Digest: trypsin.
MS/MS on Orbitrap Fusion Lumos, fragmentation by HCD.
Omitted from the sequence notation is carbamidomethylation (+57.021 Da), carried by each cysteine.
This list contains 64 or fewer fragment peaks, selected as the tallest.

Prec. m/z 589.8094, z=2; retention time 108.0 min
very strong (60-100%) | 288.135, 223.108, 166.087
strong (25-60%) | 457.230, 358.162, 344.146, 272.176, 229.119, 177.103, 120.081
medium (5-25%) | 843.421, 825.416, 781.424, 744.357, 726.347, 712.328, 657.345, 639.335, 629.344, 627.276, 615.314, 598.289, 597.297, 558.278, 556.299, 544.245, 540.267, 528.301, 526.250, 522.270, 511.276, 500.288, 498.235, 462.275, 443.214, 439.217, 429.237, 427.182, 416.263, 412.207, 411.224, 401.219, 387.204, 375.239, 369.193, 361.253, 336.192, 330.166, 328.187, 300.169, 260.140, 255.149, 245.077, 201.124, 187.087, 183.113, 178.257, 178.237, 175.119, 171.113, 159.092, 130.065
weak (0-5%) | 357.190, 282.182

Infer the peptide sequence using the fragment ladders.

The precursor ion (m/z 589.8094, charge 2+) has a neutral mass of 1177.604 Da.

Reading the y ions from the C-terminus, with water plus a proton (19.018) as the start:
y1 166.087: +147.069 = F
y2 223.108: +57.021 = G
y3 336.192: +113.084 = L/I
y4 522.270: +186.078 = W
Between the last y ion and the whole peptide (MH+): 656.34 = a gap, left open

b ions, from the N-terminus, starting at a proton (1.007):
b2 229.119: +228.112 = a gap (could be D + L/I, or E + V, or M + P, in either order)
b3 358.162: +129.043 = E
b4 457.230: +99.068 = V
b5 556.299: +99.069 = V
b6 657.345: +101.046 = T
b7 843.421: +186.076 = W
MH+ minus water minus the last b ion: 317.18 = a gap, left open

Partial sequence: [gap 228.112]EVVTWLGF. L = Leu or Ile.

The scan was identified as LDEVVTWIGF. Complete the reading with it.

LD accounts for the 228.112 gap (calc. 228.111).
The peptide's calculated mass is 1177.602 Da.

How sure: 99%
Assigned peaks:
ion	m/z
y1 +F	166.087
y2 +G	223.108
y3 +I	336.192
y4 +W	522.270
b2 +LD	229.119
b3 +E	358.162
b4 +V	457.230
b5 +V	556.299
b6 +T	657.345
b7 +W	843.421
b4-H2O	439.217
b6-H2O	639.335
b7-H2O	825.416
a2	201.124
a3	330.166
a4	429.237
a5	528.301
internal-IG	171.113
internal-DE	245.077
internal-TW-CO	260.140
internal-WI-CO	272.176
internal-TW	288.135
internal-WI	300.169
internal-EVV	328.187
internal-DEV	344.146
internal-WIG	357.190
internal-VTW-H2O	369.193
internal-VTW	387.204
internal-TWI	401.219
internal-DEVV	443.214
internal-VTWI	500.288
imm(F)	120.081
imm(W)	159.092